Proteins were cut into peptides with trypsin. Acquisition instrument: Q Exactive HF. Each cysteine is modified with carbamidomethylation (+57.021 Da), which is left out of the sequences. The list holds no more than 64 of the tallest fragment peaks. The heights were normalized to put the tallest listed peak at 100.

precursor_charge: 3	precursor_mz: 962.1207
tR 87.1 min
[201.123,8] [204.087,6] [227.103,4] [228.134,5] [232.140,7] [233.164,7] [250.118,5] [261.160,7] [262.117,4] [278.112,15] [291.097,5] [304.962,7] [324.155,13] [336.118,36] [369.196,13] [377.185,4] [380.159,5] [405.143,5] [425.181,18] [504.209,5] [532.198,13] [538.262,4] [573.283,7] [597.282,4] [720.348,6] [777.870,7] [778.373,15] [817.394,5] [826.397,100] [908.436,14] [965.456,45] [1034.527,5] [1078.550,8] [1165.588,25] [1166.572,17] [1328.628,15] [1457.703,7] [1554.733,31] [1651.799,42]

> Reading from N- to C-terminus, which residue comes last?
That is arginine (R).

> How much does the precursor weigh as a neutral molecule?
Using (m/z − 1.00728) × 3, the mass is 2883.340 Da.

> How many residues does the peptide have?
A total of 25 residues.

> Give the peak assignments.
ion	m/z
y2	232.14
y3	369.20
y5	573.28
y6	720.35
y8	908.44
y9	965.46
y10	1078.55
y11	1165.59
y12	1328.63
y13	1457.70
y14	1554.73
y14++	777.87
y15	1651.80
y15++	826.40
b3	336.12
y15-H2O++	817.39
b5-NH3	532.20
SI internal	201.12
PE internal	227.10
FL-CO internal	233.16
NY-CO internal	250.12
FL internal	261.16
FN internal	262.12
NY internal	278.11
PPE internal	324.16
YVN internal	377.19
NYF internal	425.18
NYFL internal	538.26

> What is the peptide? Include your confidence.
DGYVNYFLFNPPEYSIGSTFGFHGR (near certain, 99%)

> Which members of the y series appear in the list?
y2, y3, y5, y6, y8, y9, y10, y11, y12, y13, y14 and y15.

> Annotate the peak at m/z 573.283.
m/z 573.283 is y5: the last 5 residues (GFHGR), charge 1+.